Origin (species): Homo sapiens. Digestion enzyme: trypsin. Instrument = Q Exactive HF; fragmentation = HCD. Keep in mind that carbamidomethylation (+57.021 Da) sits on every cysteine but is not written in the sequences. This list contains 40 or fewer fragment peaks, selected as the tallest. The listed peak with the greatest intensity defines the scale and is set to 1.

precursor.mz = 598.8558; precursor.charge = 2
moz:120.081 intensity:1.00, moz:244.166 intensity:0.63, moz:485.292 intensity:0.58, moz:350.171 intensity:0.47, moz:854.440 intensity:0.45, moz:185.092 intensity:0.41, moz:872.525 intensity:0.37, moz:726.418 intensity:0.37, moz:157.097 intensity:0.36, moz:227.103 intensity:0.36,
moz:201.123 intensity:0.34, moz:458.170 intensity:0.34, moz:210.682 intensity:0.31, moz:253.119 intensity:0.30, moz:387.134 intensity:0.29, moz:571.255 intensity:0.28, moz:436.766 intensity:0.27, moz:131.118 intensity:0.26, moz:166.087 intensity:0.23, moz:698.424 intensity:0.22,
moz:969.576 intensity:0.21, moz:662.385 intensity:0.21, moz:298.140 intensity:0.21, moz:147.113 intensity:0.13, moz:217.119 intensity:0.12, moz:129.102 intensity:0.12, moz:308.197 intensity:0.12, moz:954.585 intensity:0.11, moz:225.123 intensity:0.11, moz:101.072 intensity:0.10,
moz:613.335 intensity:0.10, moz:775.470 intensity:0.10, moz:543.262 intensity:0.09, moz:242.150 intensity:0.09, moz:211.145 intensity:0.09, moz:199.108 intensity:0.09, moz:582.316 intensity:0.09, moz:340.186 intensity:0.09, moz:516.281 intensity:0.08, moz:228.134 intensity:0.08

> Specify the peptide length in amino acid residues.
12 residues in total.

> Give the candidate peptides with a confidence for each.
GGLPPLTGFLPK
Estimated confidence: firm

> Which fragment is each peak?
  147.113 y1
  244.166 y2
  662.385 y6
  775.470 y7
  872.525 y8
  436.766 y8++
  969.576 y9
  485.292 y9++
  228.134 b3
  129.102 y1-H2O
  308.197 internal-LPP
  516.281 internal-PLTGF
  613.335 internal-PPLTGF
  120.081 immonium F

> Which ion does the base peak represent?
Ion immonium F is the peak at m/z 120.081: the immonium ion of phenylalanine.